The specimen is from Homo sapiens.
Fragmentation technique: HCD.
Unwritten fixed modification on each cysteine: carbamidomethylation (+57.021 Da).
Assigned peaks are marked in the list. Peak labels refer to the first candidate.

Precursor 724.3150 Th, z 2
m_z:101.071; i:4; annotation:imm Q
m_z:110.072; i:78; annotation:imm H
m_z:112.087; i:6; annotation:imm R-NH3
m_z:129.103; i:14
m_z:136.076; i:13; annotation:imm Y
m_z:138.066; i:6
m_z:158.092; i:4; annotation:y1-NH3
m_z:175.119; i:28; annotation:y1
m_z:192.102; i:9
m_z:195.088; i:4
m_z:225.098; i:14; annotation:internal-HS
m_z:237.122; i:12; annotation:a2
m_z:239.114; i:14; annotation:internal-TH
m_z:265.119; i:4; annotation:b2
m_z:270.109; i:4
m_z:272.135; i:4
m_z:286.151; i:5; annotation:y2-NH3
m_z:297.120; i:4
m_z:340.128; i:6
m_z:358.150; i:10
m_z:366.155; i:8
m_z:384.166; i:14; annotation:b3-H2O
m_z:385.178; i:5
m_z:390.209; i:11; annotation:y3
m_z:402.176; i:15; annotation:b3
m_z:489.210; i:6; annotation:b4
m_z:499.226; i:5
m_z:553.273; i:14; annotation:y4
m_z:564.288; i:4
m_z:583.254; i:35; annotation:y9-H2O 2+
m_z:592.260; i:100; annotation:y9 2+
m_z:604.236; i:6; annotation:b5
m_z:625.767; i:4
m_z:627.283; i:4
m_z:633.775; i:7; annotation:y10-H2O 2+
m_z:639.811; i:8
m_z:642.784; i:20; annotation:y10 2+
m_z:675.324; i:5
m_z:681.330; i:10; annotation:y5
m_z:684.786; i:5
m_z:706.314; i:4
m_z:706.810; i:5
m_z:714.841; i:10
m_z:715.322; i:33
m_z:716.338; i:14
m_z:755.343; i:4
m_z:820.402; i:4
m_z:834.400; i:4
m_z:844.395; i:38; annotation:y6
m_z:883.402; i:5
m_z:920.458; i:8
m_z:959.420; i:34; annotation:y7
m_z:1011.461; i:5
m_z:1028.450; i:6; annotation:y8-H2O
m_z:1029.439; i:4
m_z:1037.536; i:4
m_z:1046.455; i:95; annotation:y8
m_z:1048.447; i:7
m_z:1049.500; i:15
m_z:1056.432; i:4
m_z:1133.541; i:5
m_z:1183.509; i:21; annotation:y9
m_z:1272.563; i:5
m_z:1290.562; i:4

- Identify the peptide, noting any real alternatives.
  1) YTHSDYQYSQR (99%)